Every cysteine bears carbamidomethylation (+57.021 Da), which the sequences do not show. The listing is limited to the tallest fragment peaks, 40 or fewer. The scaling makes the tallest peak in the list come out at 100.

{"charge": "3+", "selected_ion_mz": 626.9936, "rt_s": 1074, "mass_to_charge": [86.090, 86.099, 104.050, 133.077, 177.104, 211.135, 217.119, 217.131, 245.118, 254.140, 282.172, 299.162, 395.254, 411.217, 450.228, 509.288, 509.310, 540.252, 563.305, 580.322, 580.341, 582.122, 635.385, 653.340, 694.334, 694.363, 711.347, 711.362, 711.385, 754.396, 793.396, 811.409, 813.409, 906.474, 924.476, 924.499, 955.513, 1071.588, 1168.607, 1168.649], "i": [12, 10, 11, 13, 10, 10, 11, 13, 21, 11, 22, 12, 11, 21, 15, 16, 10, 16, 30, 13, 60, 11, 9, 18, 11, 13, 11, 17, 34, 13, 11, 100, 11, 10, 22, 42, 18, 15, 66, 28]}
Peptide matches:
* PLALNAMPFLGTLETYK 99%
PTMs: none
Chemical formula: C88H139N19O24S
Monoisotopic mass: 1877.9961 Da
Share of listed intensity explained: 60%
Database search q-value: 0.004
Peak annotations: Imm-L/I (86.10), Imm-M (104.05), y_3 (411.22), b_5 (509.31), b_6-17 (563.31), b_6 (580.34), y_5 (653.34), b_7-17 (694.36), b_7 (711.39), y_6 (754.40), y_7-18 (793.40), y_7 (811.41), y_8-18 (906.47), y_8 (924.50), b_9 (955.51), y_9 (1071.59), y_10 (1168.61)

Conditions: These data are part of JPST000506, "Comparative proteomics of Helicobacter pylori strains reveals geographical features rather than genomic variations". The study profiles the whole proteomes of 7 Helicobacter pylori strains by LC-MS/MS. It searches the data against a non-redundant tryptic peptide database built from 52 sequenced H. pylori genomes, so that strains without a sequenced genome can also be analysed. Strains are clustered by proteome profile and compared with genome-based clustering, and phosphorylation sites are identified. Sample details: organism: Helicobacter pylori. Protease for the digest: trypsin.